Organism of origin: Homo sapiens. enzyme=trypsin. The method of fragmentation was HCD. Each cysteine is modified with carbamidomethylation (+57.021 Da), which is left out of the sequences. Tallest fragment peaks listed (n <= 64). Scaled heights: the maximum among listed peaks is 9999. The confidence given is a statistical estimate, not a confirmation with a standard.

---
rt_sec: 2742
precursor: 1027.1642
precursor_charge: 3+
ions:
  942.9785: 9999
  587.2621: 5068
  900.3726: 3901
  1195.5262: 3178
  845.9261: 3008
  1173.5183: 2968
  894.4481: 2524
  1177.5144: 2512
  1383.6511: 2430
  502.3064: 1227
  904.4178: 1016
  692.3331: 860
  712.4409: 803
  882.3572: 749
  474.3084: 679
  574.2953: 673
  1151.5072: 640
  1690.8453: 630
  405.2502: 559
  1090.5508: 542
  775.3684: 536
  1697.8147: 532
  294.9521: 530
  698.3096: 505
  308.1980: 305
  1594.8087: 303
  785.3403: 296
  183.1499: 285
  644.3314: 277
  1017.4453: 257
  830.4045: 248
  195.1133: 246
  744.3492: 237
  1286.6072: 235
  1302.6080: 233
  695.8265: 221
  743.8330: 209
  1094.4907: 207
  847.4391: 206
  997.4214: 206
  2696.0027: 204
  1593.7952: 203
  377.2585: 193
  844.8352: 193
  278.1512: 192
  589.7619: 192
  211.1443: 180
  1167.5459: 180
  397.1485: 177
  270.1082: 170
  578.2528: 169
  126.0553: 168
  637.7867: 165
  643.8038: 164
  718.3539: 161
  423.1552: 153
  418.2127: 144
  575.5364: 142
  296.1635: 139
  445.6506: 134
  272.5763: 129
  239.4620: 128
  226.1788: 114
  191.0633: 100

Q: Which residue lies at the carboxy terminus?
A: Residue: arginine (R).

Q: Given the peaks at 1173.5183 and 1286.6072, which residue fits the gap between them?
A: For a gap of 113.0889, the match is leucine or isoleucine (L/I), with residue mass 113.0841.

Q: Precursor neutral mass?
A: 3078.471 Da, which is the difference m/z − 1.00728 multiplied by 3.

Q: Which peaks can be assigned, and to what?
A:
m/z 183.1499: int. PL-CO
m/z 195.1133: int. PP
m/z 211.1443: int. PL
m/z 270.1082: int. PGD
m/z 278.1512: int. PPT-H2O
m/z 296.1635: int. PPT
m/z 308.1980: int. PPL
m/z 397.1485: int. DSGH
m/z 405.2502: int. PPPL
m/z 502.3064: int. PPPPL
m/z 574.2953: y6
m/z 578.2528: y13-H2O++
m/z 587.2621: y13++
m/z 637.7867: b13-H2O++
m/z 643.8038: y14++
m/z 692.3331: y15++
m/z 698.3096: b7
m/z 718.3539: y8
m/z 743.8330: b15++
m/z 775.3684: y9
m/z 785.3403: b8
m/z 845.9261: y18++
m/z 882.3572: b9-H2O
m/z 894.4481: y19++
m/z 900.3726: b9
m/z 904.4178: y10
m/z 942.9785: y20++
m/z 997.4214: b10
m/z 1090.5508: y23++
m/z 1094.4907: b11
m/z 1173.5183: y13
m/z 1177.5144: b12-H2O
m/z 1195.5262: b12
m/z 1286.6072: y14
m/z 1383.6511: y15
m/z 1593.7952: y17
m/z 1594.8087: y17 isotope
m/z 1690.8453: y18

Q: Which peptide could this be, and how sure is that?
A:
1. TSLDSGHSDPPTPPPPLPLPGDEGGSPASGSR, 0.99

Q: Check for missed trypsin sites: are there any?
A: No.

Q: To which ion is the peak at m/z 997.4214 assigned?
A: m/z 997.4214 is labelled b10, which refers to the first 10 residues (TSLDSGHSDP), charge 1+.

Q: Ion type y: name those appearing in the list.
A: y6, y8, y9, y10, y13, y14, y15, y17, y18, y19, y20 and y23.

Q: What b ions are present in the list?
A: b7, b8, b9, b10, b11, b12 and b15.